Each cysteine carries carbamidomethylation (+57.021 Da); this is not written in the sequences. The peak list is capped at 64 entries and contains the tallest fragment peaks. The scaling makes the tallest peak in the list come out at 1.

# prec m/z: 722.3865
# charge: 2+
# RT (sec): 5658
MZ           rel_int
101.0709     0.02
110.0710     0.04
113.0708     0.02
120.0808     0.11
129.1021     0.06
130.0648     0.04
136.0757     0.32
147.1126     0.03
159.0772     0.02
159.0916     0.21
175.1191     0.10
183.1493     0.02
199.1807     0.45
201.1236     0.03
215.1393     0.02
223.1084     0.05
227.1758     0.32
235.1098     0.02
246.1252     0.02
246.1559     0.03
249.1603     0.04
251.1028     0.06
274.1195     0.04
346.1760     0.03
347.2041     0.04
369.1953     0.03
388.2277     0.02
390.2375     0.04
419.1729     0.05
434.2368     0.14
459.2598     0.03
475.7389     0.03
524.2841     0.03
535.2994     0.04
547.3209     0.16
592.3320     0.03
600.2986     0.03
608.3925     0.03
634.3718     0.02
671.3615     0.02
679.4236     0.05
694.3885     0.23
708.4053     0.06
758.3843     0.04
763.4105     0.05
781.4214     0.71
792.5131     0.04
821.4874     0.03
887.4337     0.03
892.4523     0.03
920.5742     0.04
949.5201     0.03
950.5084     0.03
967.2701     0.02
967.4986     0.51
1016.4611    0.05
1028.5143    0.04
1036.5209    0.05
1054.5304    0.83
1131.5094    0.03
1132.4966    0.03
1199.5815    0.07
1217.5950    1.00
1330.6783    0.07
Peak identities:
175.1191,y1
246.1559,y2
347.2041,y3
434.2368,y4
547.3209,y5
694.3885,y6
781.4214,y7
967.4986,y8
1054.5304,y9
1217.5950,y10
1330.6783,y11
227.1758,b2
390.2375,b3
763.4105,y7-18
475.7389,y8-17(2+)
1036.5209,y9-18
1199.5815,y10-18
600.2986,y10-18(2+)
459.2598,b4-18
199.1807,a2
201.1236,LS internal
223.1084,YS-28 internal
235.1098,SF internal
246.1252,SW-28 internal
251.1028,YS internal
274.1195,SW internal
120.0808,imm. F
136.0757,imm. Y
159.0916,imm. W
Ranked matches:
1. LLYSWSFLSTAR: almost certain, 99%
Mods: none | Explained intensity: 83% | Bond coverage: 11 of 11 | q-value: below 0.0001 | Protein: Noc2p family protein (TGME49_260320, S8F1C8) | Location: 666-677 | Taxon: Toxoplasma gondii | Neutral mass: 1442.758 Da

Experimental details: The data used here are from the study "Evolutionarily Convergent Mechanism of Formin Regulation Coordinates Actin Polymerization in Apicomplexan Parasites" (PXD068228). Sample source (organism): Toxoplasma gondii ME49. Proteins were subjected to digestion with trypsin. These spectra were measured on Orbitrap Eclipse.